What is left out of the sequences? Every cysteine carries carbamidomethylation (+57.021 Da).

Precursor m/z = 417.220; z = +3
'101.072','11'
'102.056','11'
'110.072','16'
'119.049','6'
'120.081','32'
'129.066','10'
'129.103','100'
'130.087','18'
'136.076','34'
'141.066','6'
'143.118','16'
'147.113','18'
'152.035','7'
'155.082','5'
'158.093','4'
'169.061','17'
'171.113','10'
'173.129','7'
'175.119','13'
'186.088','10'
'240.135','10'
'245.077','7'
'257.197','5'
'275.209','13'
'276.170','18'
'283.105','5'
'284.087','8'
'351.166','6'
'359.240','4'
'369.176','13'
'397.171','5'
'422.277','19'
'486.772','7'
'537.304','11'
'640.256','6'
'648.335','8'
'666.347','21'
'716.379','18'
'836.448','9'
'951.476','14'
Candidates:
- LGQN[Deamidated]GIEDFKK, 98%
PTMs: deamidation on N4
Chemical formula: C55H88N14O19
Explained intensity: 58%
Bond coverage: 8 of 10
Measured neutral mass: 1248.638 Da
Explained peaks: y1 147.113; y2 275.209; y3 422.277; y4 537.304; y5 666.347; y7 836.448; y8 951.476; b2 171.113; y1-18 129.103; y1-17 130.087; y2-18 257.197; y5-18 648.335; b4-17 397.171; a2 143.118; Imm-Q 101.072; Imm-E 102.056; Imm-F 120.081

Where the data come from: Origin (species): Homo sapiens. Proteolysis was carried out with trypsin. The peptide ions were fragmented by HCD.